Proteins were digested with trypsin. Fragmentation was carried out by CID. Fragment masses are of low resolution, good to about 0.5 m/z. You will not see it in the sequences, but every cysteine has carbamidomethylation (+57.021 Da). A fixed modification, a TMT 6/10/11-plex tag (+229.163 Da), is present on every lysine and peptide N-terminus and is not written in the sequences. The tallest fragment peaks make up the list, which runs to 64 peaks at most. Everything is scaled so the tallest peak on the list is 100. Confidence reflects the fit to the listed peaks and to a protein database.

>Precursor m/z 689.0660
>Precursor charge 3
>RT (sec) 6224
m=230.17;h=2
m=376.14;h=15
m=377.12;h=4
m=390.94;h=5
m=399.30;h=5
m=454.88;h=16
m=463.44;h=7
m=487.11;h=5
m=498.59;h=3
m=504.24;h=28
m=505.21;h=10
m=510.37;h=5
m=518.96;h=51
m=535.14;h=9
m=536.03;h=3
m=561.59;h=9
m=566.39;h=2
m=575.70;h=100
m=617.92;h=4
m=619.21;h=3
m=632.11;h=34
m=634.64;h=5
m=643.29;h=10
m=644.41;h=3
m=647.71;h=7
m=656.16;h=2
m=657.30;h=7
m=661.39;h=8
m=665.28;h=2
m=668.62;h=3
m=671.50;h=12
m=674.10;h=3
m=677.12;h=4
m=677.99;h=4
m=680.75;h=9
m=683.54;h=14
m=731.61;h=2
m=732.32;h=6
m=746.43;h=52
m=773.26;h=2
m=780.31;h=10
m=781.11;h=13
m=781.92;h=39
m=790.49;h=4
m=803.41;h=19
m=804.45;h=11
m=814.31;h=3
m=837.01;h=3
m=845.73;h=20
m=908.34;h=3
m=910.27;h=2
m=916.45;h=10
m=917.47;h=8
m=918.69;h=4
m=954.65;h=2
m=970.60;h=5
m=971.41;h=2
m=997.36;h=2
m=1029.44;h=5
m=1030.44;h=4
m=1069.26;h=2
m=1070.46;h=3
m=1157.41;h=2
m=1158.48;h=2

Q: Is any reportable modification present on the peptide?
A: No, there is none to report.

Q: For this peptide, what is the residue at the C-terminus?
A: The residue is lysine (K).

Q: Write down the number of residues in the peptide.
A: It has 15 residues.

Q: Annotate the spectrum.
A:
m/z 376.14: y1 +K
m/z 504.24: y2 +Q
m/z 803.41: y5 +DLA
m/z 916.45: y6 +L
m/z 780.31: b6
m/z 908.34: b7 +Q
m/z 454.88: b7(2+)
m/z 518.96: b8(2+) +Q
m/z 575.70: b9(2+) +L
m/z 632.11: b10(2+) +L
m/z 781.92: b13(2+) +DLA
m/z 643.29: b5 or y9(2+)
m/z 680.75: b11-NH3(2+) or b11-H2O(2+)
m/z 845.73: b14(2+) or y13-H2O(2+)
m/z 377.12: y1+i
m/z 505.21: y2+i
m/z 804.45: y5+i

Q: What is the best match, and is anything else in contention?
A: AGGVEHQQLLDLAQK (confident)